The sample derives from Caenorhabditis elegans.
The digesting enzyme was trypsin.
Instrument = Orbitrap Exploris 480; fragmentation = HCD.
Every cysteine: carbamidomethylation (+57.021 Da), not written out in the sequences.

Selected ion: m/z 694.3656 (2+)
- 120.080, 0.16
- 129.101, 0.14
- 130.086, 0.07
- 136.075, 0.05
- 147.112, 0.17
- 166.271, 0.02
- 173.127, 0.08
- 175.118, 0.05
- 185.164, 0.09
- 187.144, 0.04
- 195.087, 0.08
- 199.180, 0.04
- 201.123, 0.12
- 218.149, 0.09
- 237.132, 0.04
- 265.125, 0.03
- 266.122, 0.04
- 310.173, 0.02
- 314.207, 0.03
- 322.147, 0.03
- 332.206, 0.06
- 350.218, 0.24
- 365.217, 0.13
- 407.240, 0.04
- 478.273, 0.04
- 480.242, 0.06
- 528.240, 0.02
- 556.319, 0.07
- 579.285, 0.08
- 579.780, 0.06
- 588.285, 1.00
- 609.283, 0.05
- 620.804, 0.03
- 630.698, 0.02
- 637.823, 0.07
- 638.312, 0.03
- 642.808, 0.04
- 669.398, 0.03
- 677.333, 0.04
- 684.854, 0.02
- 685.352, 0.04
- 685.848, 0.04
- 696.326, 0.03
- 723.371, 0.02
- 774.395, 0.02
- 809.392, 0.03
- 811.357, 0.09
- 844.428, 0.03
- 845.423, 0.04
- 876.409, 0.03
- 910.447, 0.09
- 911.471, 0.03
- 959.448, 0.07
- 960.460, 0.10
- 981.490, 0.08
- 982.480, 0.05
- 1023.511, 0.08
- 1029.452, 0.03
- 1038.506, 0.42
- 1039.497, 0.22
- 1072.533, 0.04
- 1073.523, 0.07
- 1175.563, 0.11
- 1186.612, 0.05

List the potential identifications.
LVHGATSIEDFAK, probability 0.99

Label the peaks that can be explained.
y1 +K = 147.112; y2 +A = 218.149; y3 +F = 365.217; y4 +D = 480.242; y5 +E = 609.283; y7 +SI = 809.392; y8 +T = 910.447; y9 +A = 981.490; y10 +G = 1038.506; y11 +H = 1175.563; y11++ = 588.285; y12++ +V = 637.823; b3 +LVH = 350.218; b4 +G = 407.240; b5 +A = 478.273; b10 = 1023.511; y1-H2O = 129.101; y1-NH3 = 130.086; y2-NH3 = 201.123; y11-H2O++ = 579.285; b3-H2O = 332.206; a2 = 185.164; precursor-H2O++ = 685.352; precursor-NH3++ = 685.848; internal HG = 195.087; internal VH = 237.132; internal HGA = 266.122; F immonium = 120.080

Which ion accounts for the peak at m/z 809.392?
The peak at m/z 809.392 belongs to y7, i.e. the last 7 residues (SIEDFAK), charge 1+.

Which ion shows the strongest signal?
m/z 588.285: y11++, the last 11 residues (HGATSIEDFAK), charge 2+.

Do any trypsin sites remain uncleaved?
Zero.

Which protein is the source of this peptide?
Vacuolar protein sorting-associated protein 28 homolog (vps-28, Q9NA26), residues 71 to 83.